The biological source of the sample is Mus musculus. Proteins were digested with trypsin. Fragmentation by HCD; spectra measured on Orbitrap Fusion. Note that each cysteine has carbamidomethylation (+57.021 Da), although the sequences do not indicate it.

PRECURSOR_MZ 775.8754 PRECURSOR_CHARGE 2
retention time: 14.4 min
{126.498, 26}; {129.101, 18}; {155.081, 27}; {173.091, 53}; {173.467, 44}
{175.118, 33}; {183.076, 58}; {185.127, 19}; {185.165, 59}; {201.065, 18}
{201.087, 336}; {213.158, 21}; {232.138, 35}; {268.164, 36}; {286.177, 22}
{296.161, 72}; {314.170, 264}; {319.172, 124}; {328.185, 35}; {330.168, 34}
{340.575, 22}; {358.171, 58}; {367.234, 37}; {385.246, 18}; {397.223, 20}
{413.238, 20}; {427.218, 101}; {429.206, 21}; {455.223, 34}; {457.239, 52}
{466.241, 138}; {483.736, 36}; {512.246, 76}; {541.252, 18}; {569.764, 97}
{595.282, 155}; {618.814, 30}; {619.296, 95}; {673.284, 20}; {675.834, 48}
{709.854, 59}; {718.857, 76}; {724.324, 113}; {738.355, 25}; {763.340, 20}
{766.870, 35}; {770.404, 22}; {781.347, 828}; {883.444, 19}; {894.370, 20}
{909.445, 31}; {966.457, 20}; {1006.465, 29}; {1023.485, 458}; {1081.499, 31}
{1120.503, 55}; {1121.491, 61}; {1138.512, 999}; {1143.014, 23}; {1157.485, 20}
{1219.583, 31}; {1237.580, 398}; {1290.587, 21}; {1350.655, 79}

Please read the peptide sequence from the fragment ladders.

The precursor at m/z 775.8754, charge 2+, has a neutral mass of 1549.736 Da.

y ladder (C-terminus first), start = water + proton (19.018):
y1 175.118: +156.100 = R
y2 232.138: +57.020 = G
y3 319.172: +87.034 = S
y4 466.241: +147.069 = F
y5 595.282: +129.041 = E
y6 724.324: +129.042 = E
y7 781.347: +57.023 = G
y? 1023.485: +242.138 = possibly E + L/I, or K + N (order not shown)
y? 1138.512: +115.027 = D
y? 1237.580: +99.068 = V
y? 1350.655: +113.075 = L/I
MH+ minus the last y ion: 200.09 = possibly A + E (order not shown)

From a start of one proton (1.007), the b ions read from the N-terminal end:
b2 201.087: +200.080 = possibly A + E (order not shown)
b3 314.170: +113.083 = L/I
b4 413.238: +99.068 = V
b? 770.404: +357.166 = unidentified residues

Combined: <gap 200.080>LVD<gap 242.138>GEEFSGR. These steps give only the mass of each gap. Mass does not tell L from I, so L stands for either.

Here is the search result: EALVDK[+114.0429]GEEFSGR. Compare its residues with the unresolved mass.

EA weighs 200.080, for the gap of 200.080.
K[+114.0429] weighs 242.138, for the gap of 242.138.
The peptide's calculated mass is 1549.737 Da.

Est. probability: 99%
Matched peaks: 175.12 = y1 | 232.14 = y2 | 319.17 = y3 | 466.24 = y4 | 595.28 = y5 | 724.32 = y6 | 781.35 = y7 | 1023.49 = y8 | 512.25 = y8^2+ | 1138.51 = y9 | 569.76 = y9^2+ | 1237.58 = y10 | 619.30 = y10^2+ | 1350.66 = y11 | 675.83 = y11^2+ | 201.09 = b2 | 314.17 = b3 | 413.24 = b4 | 770.40 = b6 | 763.34 = y7-H2O | 1006.47 = y8-NH3 | 1120.50 = y9-H2O | 1121.49 = y9-NH3 | 183.08 = b2-H2O | 296.16 = b3-H2O | 173.09 = a2 | 286.18 = a3 | 385.25 = a4 | 766.87 = parent-H2O^2+ | 185.13 = int. AL | 185.17 = int. LV-CO | 213.16 = int. LV | 328.19 = int. LVD | 358.17 = int. DK[+114.0429] | 429.21 = int. K[+114.0429]GE | 457.24 = int. VDK[+114.0429]